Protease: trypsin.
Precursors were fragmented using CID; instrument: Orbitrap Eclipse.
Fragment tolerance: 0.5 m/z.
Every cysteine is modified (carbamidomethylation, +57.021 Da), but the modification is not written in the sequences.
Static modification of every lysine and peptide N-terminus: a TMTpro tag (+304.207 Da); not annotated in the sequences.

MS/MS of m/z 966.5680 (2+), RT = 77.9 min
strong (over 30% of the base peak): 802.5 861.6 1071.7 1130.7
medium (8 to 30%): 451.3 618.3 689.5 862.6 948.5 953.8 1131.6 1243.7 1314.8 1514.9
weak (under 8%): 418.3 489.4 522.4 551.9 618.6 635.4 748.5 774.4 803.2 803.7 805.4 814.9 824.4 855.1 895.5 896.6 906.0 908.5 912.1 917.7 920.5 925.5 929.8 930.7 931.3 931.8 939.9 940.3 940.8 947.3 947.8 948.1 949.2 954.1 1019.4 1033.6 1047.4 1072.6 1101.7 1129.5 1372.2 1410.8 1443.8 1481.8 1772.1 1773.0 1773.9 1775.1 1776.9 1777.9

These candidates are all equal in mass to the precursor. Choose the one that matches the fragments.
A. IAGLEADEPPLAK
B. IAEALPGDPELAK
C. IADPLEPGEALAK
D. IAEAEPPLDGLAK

(B)
b and y ions matched to peaks: 9 for A, 18 for B, 10 for C and 14 for D.

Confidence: 99%
Peak assignments:
b1	418.3
y1	451.3
b2	489.4
y2	522.4
b3	618.3
y3	635.4
b4	689.5
a5	774.4
b5	802.5
y5	861.6
y5 isotope	862.6
y7	1033.6
b8	1071.7
b8 isotope	1072.6
y8	1130.7
y8 isotope	1131.6
y9	1243.7
y10	1314.8
b11	1410.8
y11	1443.8
b12	1481.8
y12	1514.9